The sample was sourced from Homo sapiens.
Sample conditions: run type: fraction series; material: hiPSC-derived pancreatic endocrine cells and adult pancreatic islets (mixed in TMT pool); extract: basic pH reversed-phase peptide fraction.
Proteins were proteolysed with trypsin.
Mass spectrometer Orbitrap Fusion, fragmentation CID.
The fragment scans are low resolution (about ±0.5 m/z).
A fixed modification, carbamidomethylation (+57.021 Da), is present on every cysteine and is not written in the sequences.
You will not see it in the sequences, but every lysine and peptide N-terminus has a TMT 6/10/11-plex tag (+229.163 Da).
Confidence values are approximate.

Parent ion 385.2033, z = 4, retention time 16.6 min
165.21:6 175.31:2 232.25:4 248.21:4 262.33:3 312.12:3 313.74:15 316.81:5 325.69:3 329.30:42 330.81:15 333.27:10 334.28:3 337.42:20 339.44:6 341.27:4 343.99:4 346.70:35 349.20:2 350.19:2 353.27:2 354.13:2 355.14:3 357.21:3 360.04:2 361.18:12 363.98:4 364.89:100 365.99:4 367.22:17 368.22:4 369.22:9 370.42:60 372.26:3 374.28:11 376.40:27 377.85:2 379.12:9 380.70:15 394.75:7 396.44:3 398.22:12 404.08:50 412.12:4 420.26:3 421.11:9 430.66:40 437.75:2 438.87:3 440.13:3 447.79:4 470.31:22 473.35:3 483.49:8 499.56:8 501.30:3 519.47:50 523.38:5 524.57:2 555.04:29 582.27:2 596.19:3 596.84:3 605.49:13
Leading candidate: HGVHM[Oxidation]MVATPGR
ID confidence: 65%
Competing matches: HGVHMM[Oxidation]VATPGR (30%)
Taxon: Homo sapiens; Observed mass: 1536.784 Da
Fragment annotation for the leading candidate:
165.21 6 unassigned
175.31 2 unassigned
232.25 4 y2
248.21 4 unassigned
262.33 3 unassigned
312.12 3 unassigned
313.74 15 b6+++
316.81 5 unassigned
325.69 3 unassigned
329.30 42 y3
330.81 15 b4++
333.27 10 unassigned
334.28 3 unassigned
337.42 20 unassigned
339.44 6 unassigned
341.27 4 unassigned
343.99 4 unassigned
346.70 35 b7+++
349.20 2 unassigned
350.19 2 unassigned
353.27 2 unassigned
354.13 2 unassigned
355.14 3 unassigned
357.21 3 unassigned
360.04 2 unassigned
361.18 12 unassigned
363.98 4 unassigned
364.89 100 unassigned
365.99 4 unassigned
367.22 17 b1
368.22 4 b1 M+1
369.22 9 unassigned
370.42 60 b8+++
372.26 3 unassigned
374.28 11 unassigned
376.40 27 unassigned
377.85 2 unassigned
379.12 9 unassigned
380.70 15 unassigned
394.75 7 unassigned
396.44 3 unassigned
398.22 12 unassigned
404.08 50 b9+++ or b5++
412.12 4 unassigned
420.26 3 unassigned
421.11 9 unassigned
430.66 40 unassigned
437.75 2 unassigned
438.87 3 unassigned
440.13 3 unassigned
447.79 4 unassigned
470.31 22 unassigned
473.35 3 unassigned
483.49 8 unassigned
499.56 8 unassigned
501.30 3 y5
519.47 50 b7++
523.38 5 b3
524.57 2 unassigned
555.04 29 b8++
582.27 2 unassigned
596.19 3 unassigned
596.84 3 unassigned
605.49 13 b9++